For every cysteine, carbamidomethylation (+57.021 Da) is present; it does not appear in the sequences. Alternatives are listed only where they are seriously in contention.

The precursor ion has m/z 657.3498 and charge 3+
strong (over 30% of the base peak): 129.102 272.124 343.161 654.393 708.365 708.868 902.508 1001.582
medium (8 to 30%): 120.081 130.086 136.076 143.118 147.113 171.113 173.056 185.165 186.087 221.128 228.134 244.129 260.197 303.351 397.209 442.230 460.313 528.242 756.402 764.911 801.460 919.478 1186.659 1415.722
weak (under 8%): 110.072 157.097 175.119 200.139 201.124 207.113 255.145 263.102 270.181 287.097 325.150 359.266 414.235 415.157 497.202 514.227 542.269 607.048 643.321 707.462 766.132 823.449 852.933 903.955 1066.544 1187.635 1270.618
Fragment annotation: 147.11 y(1) | 260.20 y(2) | 359.27 y(3) | 460.31 y(4) | 654.39 y(6) | 801.46 y(7) | 902.51 y(8) | 1001.58 y(9) | 1186.66 y(11) | 1415.72 y(14) | 708.37 y(14)^2 | 764.91 y(15)^2 | 173.06 b(2) | 272.12 b(3) | 343.16 b(4) | 442.23 b(5) | 129.10 y(1)-18 | 130.09 y(1)-17 | 756.40 y(15)-17^2 | 325.15 b(4)-18 | 903.96 b(19)-17^2 | 244.13 a(3) | 414.24 a(5) | 143.12 VA-28 internal | 157.10 GV internal | 171.11 VA internal | 186.09 GQ internal | 200.14 QV-28 internal | 201.12 VT internal | 228.13 QV internal | 270.18 VAV internal | 287.10 GGDG internal | 110.07 immonium H | 120.08 immonium F | 708.87 y(14)^2 isotope
Putative peptide: DGVAVIGGDGQVTFGHTVLK
Posterior probability: 0.99
Mods: none | Mass error: +0.3 ppm | Share of listed intensity explained: 80% | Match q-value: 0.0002 | Protein match: ATP-dependent protease subunit HslV (hslV, B9L5M4) | Order not fixed by the main ion series: D1-G2, G7-D9, G10-Q11, G15-H16

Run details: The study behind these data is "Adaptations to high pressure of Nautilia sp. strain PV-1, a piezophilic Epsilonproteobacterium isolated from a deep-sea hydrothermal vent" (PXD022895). Organism of origin: Nautilia sp. PV-1. The sample: strain: PV-1; material: cells; genome: NZ_CP026530. Digest: trypsin. Run on Q Exactive HF.